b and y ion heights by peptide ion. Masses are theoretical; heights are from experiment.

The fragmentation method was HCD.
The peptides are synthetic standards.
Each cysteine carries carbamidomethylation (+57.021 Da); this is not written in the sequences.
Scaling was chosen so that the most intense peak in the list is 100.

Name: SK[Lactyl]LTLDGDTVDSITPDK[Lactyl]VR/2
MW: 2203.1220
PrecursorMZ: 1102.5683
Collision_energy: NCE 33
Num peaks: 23
175.1190 26 y1
274.1874 7 y2
288.1554 100 b2
401.2395 42 b3
474.3035 36 y3
502.2871 19 b4
686.3832 75 y5
730.3981 4 b6
787.4196 56 b7
787.4308 56 y6
900.5149 11 y7
987.5469 50 y8
1102.5626 81 b10
1102.5739 81 y9
1201.6423 23 y10
1302.6899 29 y11
1417.7057 8 b13
1417.7169 8 y12
1474.7384 45 y13
1589.7654 38 y14
1702.8494 13 y15
1803.8971 18 y16
1916.9811 8 y17

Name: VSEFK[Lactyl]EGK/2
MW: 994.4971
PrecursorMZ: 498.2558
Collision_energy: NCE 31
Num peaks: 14
147.1128 14 y1
187.1077 33 b2
204.1343 17 y2
316.1503 8 b3
333.1768 26 y3
340.6843 3 y5++
396.6924 1 b6++
405.2056 3 y6++
448.7216 3 y7++
533.2930 30 y4
663.3348 2 b5
680.3614 47 y5
809.4039 43 y6
896.4360 100 y7

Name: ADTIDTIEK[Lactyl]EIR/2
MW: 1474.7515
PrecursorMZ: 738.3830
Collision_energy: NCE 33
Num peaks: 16
175.1190 9 y1
187.0713 12 b2
288.1190 30 b3
288.2030 11 y2
401.2031 2 b4
417.2456 7 y3
516.2300 2 b5
617.2777 2 b6
617.3617 15 y4
746.4043 36 y5
859.4044 1 b8
859.4883 26 y6
960.5360 38 y7
1075.5630 100 y8
1188.6471 16 y9
1289.6947 4 y10

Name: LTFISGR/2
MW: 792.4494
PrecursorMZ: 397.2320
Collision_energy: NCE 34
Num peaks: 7
175.1190 100 y1
215.1390 21 b2
232.1404 77 y2
319.1725 15 y3
432.2565 19 y4
579.3250 23 y5
680.3726 7 y6

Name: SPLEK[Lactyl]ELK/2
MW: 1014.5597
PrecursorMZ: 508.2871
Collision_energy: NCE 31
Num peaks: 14
147.1128 100 y1
185.0921 30 b2
260.1969 28 y2
295.1814 3 y4++
298.1761 15 b3
314.1711 2 b5++
416.2448 12 y6++
464.7711 61 y7++
589.3555 21 y4
627.3348 12 b5
718.3981 42 y5
756.3774 10 b6
831.4822 87 y6
928.5350 9 y7

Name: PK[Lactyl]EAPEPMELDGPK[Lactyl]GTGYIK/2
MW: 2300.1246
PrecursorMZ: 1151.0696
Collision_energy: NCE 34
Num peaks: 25
147.1128 7 y1
260.1969 7 y2
298.1761 89 b2
423.2602 4 y3
427.2187 100 b3
480.2816 11 y4
498.2558 68 b4
581.3293 8 y5
595.3086 5 b5
638.3508 21 y6
724.3512 15 b6
789.3976 6 y14++
902.4453 2 y16++
935.5197 16 y8
952.4445 3 b8
992.5411 73 y9
1081.4871 4 b9
1107.5681 18 y10
1220.6521 12 y11
1309.5980 4 b11
1349.6947 9 y12
1480.7352 5 y13
1577.7880 30 y14
1803.8833 22 y16
1874.9204 3 y17

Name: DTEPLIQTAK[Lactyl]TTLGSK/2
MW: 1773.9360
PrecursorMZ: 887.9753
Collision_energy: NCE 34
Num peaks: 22
147.1128 25 y1
217.0819 20 b2
234.1448 5 y2
291.1663 34 y3
346.1245 9 b3
404.2504 17 y4
439.2531 8 y8++
443.1772 15 b4
505.2980 28 y5
553.8062 4 y10++
556.2613 15 b5
606.3457 39 y6
669.3454 7 b6
715.4167 28 y13++
806.4618 35 y7
877.4989 42 y8
978.5466 80 y9
1106.6052 100 y10
1219.6892 62 y11
1332.7733 12 y12
1371.7002 9 b12
1429.8260 49 y13